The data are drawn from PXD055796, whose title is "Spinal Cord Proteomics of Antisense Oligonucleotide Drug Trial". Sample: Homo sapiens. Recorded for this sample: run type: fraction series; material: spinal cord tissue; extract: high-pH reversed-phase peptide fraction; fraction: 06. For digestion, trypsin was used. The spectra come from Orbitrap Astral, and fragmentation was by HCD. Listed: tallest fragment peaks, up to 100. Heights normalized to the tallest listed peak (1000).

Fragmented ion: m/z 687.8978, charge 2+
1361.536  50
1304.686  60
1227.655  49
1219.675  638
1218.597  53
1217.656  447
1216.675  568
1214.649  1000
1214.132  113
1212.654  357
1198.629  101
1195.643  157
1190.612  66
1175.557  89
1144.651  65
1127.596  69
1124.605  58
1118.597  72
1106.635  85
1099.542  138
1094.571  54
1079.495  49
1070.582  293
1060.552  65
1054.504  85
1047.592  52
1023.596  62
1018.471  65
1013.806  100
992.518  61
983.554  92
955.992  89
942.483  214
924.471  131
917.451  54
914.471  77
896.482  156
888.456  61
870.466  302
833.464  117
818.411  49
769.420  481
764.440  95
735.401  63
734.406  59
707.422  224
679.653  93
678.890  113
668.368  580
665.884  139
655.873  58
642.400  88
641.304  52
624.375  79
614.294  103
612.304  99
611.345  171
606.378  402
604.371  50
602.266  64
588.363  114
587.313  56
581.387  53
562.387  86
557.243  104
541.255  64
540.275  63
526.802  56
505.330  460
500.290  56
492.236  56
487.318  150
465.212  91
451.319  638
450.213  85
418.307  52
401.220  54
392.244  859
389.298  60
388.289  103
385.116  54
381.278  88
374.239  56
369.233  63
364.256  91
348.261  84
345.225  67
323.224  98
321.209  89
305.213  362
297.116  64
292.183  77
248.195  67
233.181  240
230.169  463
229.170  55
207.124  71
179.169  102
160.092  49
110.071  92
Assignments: 392.244 = b1 | 451.319 = y1 | 668.368 = y3 | 769.420 = y4 | 505.330 = b2 | 606.378 = b3 | 305.213 = intact tag | 870.466 = y5 | 707.422 = b4 | 611.345 = y2 | 896.482 = a6 | 487.318 = b2-H2O | 924.471 = b6 | 588.363 = b3-H2O | 678.890 = precursor-H2O^2+ | 764.440 = b5 | 983.554 = y6 | 364.256 = a1
Assignment: [TMTpro]-SITTGC[Carbamidomethyl]K[TMTpro]
Posterior probability: 0.99
Other candidates: n/a
Modified residues: a TMTpro tag on the N-terminus, carbamidomethylation on C6 and a TMTpro tag on K7; Precursor error: -1.7 ppm; Cleavages seen: 6 of 6; Source protein: Laminin subunit alpha-2 (LAMA2, P24043); Protein's organism: Homo sapiens; Order not shown by the fragments: none